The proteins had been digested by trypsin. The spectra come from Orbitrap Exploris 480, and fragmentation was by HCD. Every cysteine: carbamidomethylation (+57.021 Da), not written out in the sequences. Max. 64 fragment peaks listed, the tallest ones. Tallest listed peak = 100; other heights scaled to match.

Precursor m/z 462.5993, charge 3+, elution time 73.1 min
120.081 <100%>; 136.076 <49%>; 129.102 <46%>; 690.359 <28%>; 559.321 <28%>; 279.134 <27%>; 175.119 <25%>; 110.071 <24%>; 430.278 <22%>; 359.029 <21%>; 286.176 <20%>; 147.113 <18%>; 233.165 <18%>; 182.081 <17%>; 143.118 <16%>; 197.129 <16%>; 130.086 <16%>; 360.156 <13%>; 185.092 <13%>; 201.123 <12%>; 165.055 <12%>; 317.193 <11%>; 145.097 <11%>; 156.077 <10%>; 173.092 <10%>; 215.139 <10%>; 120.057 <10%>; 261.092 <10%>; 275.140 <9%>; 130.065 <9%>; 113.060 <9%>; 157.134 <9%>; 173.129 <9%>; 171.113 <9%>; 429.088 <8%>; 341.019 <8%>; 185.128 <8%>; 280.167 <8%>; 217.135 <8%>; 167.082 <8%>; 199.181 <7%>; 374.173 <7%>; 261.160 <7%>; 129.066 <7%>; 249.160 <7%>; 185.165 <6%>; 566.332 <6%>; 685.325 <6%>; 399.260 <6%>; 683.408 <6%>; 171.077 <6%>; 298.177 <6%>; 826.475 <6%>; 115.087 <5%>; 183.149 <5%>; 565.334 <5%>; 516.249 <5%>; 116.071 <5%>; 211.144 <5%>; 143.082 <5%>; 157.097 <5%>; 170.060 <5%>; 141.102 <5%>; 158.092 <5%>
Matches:
* TALLPSIMEIAAR: 99%
Theoretical neutral mass: 1384.7748 Da | Mass error: +0.9 ppm | Cleavages seen: 8 of 12 | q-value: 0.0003 | Measured neutral mass: 1384.776 Da | Stretches of unproven order: T1-A2, P5-I7
Peaks accounted for: a2+ = 145.10 | y1-NH3+ = 158.09 | b2+ = 173.09 | y1+ = 175.12 | y5++ = 280.17 | b3+ = 286.18 | int LPS = 298.18 | y3+ = 317.19 | int IME = 374.17 | b4+ = 399.26 | y4+ = 430.28 | y5+ = 559.32 | b6-H2O+ = 565.33 | y6+ = 690.36